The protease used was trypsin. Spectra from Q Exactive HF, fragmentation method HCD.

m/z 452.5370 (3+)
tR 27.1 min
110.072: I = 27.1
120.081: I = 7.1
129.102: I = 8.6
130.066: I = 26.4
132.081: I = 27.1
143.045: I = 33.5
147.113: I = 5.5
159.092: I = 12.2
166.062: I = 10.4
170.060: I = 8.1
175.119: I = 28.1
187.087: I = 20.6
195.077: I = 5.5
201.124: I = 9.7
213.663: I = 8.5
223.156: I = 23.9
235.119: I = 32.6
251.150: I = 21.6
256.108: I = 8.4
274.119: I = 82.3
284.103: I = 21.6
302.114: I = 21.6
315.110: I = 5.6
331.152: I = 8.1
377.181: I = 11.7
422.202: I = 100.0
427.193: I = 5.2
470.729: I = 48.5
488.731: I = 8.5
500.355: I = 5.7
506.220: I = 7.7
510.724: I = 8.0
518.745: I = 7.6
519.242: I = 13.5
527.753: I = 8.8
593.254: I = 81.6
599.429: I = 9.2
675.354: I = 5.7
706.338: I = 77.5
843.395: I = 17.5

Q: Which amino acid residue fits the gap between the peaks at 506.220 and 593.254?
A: Delta = 87.034; match: serine (S) (residue mass 87.032).

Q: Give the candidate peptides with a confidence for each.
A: DWNPHISESDR
Est. probability: 99%
Other contenders: -

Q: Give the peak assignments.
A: Imm-H at 110.072, Imm-W at 159.092, y1 at 175.119, int(IS) at 201.124, int(HI-28) at 223.156, int(PH) at 235.119, int(HI) at 251.150, a2 at 274.119, b2-18 at 284.103, b2 at 302.114, y3 at 377.181, y7(2+) at 422.202, y8(2+) at 470.729, y4 at 506.220, y9-18(2+) at 518.745, y9-17(2+) at 519.242, y9(2+) at 527.753, y5 at 593.254, y6 at 706.338, y7 at 843.395